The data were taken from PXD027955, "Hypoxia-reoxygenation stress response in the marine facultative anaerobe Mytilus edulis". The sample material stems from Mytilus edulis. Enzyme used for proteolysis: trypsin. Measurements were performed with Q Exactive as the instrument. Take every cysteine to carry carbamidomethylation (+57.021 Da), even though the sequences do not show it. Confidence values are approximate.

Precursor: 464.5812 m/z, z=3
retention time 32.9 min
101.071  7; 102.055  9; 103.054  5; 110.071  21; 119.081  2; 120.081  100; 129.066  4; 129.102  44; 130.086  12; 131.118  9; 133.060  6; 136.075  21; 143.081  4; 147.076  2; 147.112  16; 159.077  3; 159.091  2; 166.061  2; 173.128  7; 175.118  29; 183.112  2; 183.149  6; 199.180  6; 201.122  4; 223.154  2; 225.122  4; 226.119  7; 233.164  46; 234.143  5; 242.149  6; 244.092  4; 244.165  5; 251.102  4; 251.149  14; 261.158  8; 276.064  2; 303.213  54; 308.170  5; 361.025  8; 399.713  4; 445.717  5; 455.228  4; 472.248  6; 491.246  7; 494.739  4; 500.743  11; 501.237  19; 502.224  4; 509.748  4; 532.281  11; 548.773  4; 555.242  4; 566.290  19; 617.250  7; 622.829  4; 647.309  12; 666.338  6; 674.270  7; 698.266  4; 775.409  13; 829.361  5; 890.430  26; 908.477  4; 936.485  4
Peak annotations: {"175.12": "y1", "303.21": "y2", "532.28": "y4", "647.31": "y5", "775.41": "y6", "890.43": "y7", "445.72": "y7(2+)", "509.75": "y8(2+)", "566.29": "y9(2+)", "622.83": "y10(2+)", "261.16": "b2", "500.74": "y8-H2O(2+)", "501.24": "y8-NH3(2+)", "233.16": "a2", "242.15": "int LQ", "244.09": "int QD", "101.07": "immonium Q", "120.08": "immonium F"}
Top hit: FILQDKDNDKR
Estimated probability: 99%
Formula: C60H98N18O20; Theoretical neutral mass: 1390.7205 Da; Explained intensity: 54%; Source protein: PH-4 (MEDL_52365, A0A8S3U984); Position in protein: 118-128; Organism: Mytilus edulis; Precursor neutral mass: 1390.722 Da